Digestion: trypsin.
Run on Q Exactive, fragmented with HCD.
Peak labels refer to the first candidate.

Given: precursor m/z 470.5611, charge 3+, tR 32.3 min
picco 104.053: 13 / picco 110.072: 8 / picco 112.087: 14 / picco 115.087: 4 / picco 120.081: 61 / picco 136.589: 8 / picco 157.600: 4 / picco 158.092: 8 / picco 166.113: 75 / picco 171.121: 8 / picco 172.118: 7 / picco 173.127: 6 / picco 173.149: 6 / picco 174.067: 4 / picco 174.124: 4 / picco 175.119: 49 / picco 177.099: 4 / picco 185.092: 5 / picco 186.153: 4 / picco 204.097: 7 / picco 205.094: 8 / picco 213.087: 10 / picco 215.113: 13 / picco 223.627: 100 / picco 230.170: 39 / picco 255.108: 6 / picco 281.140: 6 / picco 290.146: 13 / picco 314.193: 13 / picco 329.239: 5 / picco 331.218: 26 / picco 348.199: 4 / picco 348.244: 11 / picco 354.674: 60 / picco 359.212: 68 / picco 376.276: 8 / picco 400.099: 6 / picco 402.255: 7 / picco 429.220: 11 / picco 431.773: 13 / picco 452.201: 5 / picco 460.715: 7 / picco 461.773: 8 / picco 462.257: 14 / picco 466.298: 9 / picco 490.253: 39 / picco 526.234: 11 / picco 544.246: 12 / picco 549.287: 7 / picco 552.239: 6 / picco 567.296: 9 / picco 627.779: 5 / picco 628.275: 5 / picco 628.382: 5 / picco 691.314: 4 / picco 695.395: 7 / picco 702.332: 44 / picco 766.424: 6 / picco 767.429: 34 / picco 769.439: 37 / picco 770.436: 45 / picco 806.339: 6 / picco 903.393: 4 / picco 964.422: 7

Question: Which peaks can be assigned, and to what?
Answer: {"y1+ +R": 175.12, "y2+ +R": 331.22, "y2++": 166.11, "y3++ +D": 223.63, "y4++ +D": 281.14, "y5++ +F": 354.67, "y7++ +PD": 460.72, "y8++ +M": 526.23, "b1+ +[TMT6plex]-E": 359.21, "b2+ +M": 490.25, "b4+ +PD": 702.33, "b6+ +FD": 964.42, "y1-NH3+": 158.09, "y2-NH3+": 314.19, "y2-NH3++": 157.60, "y3-NH3+": 429.22, "y3-NH3++": 215.11, "y4-NH3+": 544.25, "y5-NH3+": 691.31, "y6-NH3+": 806.34, "y7-NH3+": 903.39, "y7-NH3++": 452.20, "a2+": 462.26, "int(PD-CO)": 185.09, "int(PD)": 213.09, "M immonium": 104.05, "R-NH3 immonium": 112.09, "F immonium": 120.08, "intact tag": 230.17}

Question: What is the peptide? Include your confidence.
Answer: [TMT6plex]-EMPDFDDRR - 99%

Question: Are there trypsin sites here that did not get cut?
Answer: Yes; the enzyme missed 1, after R8.

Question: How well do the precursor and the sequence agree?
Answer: The mass error is +0.5 ppm, as the calculated m/z is 470.5609.

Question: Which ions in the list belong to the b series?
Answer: b1, b2, b4 and b6.

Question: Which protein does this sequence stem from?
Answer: Dedicator of cytokinesis 2 (Dock2, A0A8I5ZRT6), residues 1621 to 1629.